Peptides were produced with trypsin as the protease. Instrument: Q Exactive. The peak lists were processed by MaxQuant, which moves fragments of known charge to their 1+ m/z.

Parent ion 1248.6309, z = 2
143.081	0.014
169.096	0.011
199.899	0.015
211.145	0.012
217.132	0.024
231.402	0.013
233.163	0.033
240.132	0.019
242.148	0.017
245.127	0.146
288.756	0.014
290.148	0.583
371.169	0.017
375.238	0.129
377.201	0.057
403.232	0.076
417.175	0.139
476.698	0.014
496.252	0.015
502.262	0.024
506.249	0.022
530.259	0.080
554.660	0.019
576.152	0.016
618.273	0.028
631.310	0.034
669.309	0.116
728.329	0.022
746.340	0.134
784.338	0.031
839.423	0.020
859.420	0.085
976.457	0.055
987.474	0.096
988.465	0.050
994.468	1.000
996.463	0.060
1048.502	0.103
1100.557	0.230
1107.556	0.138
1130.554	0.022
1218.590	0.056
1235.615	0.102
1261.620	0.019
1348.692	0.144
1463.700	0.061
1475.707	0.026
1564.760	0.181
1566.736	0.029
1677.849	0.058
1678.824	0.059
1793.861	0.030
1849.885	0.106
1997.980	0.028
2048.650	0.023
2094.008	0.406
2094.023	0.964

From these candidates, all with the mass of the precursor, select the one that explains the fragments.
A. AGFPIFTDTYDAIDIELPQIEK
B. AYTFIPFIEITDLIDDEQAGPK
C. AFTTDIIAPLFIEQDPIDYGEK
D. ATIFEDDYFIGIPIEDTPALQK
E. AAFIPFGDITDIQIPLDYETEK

AAFIPFGDITDIQIPLDYETEK (E).

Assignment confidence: 0.99
Ion assignments: 143.081 (b2); 211.145 (int IP); 217.132 (int PF-CO); 242.148 (int IQ); 245.127 (int PF); 290.148 (b3); 375.238 (a4); 377.201 (y3); 403.232 (b4); 417.175 (int PFGD); 506.249 (y4); 530.259 (int PFGDI); 618.273 (int PLDYE); 631.310 (int PFGDIT); 669.309 (y5); 784.338 (y6); 839.423 (y14++); 976.457 (y8-H2O); 994.468 (y8); 1107.556 (y9); 1130.554 (b11-H2O); 1218.590 (y10-NH3); 1235.615 (y10); 1348.692 (y11); 1463.700 (y12); 1564.760 (y13); 1677.849 (y14); 1849.885 (y16); 2094.023 (y18)